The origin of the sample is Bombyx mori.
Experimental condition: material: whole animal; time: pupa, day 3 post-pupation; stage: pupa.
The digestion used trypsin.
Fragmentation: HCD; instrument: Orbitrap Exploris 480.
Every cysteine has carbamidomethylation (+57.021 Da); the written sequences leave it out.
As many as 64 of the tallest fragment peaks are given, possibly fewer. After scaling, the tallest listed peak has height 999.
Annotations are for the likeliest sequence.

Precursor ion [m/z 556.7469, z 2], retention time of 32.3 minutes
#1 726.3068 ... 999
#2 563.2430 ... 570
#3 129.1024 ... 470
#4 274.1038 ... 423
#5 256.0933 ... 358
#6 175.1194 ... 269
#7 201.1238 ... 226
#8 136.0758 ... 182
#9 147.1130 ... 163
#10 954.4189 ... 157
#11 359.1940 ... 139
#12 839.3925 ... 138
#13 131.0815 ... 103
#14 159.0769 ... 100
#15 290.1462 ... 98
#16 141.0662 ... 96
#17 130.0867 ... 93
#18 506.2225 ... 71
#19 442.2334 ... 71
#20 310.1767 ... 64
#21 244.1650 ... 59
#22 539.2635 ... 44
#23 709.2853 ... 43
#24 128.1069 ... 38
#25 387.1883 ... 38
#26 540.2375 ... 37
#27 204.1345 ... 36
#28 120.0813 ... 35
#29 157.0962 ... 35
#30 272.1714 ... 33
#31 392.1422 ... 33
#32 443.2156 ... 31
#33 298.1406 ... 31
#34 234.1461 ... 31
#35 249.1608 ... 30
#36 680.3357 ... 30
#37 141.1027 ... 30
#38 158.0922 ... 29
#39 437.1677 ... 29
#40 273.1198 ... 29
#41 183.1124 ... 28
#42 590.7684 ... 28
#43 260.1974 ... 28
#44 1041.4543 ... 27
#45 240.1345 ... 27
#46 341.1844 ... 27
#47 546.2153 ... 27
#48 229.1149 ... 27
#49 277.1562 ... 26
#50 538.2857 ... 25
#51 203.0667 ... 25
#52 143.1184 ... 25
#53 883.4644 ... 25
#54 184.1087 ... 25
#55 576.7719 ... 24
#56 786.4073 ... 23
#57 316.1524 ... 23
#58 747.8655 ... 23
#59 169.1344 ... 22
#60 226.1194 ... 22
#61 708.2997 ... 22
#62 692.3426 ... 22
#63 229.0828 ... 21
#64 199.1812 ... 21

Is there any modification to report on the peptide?
No reportable modification.

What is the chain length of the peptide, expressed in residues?
It has 10 residues.

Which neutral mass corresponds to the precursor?
1111.479 Da, i.e. (m/z − 1.00728) × 2.

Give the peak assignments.
175.1194 [y1]; 290.1462 [y2]; 506.2225 [y4]; 563.2430 [y5]; 726.3068 [y6]; 839.3925 [y7]; 954.4189 [y8]; 1041.4543 [y9]; 159.0769 [b2]; 274.1038 [b3]; 387.1883 [b4]; 158.0922 [y1-NH3]; 273.1198 [y2-NH3]; 546.2153 [y5-NH3]; 708.2997 [y6-H2O]; 709.2853 [y6-NH3]; 141.0662 [b2-H2O]; 256.0933 [b3-H2O]; 131.0815 [a2]; 359.1940 [a4]; 203.0667 [internal SD]; 249.1608 [internal IY-CO]; 277.1562 [internal IY]; 298.1406 [internal SDI-H2O]; 316.1524 [internal SDI]; 437.1677 [internal YGSE]; 136.0758 [imm. Y]

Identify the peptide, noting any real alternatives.
ASDIYGSEDR
P(correct): 99%
Other possibilities: n/a

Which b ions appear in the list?
b2, b3 and b4.

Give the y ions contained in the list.
y1, y2, y4, y5, y6, y7, y8 and y9.

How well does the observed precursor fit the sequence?
Theory gives m/z 556.7464; the error is then +1.0 ppm.